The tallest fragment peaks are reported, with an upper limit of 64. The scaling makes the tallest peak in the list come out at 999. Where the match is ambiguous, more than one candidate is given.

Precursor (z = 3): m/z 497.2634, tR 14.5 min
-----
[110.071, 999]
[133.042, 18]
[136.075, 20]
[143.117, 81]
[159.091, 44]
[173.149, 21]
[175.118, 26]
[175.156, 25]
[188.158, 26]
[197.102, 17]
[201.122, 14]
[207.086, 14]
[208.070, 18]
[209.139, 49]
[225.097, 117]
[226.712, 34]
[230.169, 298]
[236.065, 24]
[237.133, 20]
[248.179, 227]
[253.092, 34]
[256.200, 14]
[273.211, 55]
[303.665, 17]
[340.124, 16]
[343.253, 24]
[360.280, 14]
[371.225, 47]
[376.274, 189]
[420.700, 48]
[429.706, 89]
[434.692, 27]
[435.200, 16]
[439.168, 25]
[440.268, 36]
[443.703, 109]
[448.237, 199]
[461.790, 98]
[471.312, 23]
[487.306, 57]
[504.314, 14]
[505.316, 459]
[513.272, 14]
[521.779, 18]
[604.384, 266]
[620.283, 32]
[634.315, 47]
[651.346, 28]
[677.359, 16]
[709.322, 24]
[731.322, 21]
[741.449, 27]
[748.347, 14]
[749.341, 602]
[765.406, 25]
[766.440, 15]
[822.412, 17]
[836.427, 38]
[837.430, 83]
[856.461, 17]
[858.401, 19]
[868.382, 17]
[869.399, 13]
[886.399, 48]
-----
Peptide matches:
1) [+229.1629]-W[+31.9898]WDHVEK[+229.1629] (prob. 0.90)
Modified residues: a TMT 6/10/11-plex tag on the N-terminus, dioxidation on W1 and a TMT 6/10/11-plex tag on K7 | Formula: C64[13C]8H102N14[15N]2O18 | Calculated monoisotopic mass: 1488.7767 Da | Observed mass: 1488.768 Da
What each peak is:
  110.07 imm H
  159.09 imm W
  209.14 internal HV-CO
  225.10 internal DH-CO
  230.17 cleaved tag
  237.13 internal HV
  253.09 internal DH
  371.23 y4^2+
  376.27 y1
  439.17 internal WDH
  443.70 b4^2+
  448.24 b1
  487.31 y2-H2O
  505.32 y2
  521.78 y6^2+
  604.38 y3
  634.32 b2
  741.45 y4
  749.34 b3
  856.46 y5
  858.40 a4
  868.38 b4-H2O
  869.40 b4-H2O M+1
  886.40 b4

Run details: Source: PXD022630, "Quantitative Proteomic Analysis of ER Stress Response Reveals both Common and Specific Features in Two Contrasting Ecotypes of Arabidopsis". organism=Arabidopsis thaliana. Experimental condition: material: whole seedlings. Digest: trypsin. Acquisition: HCD on Q Exactive.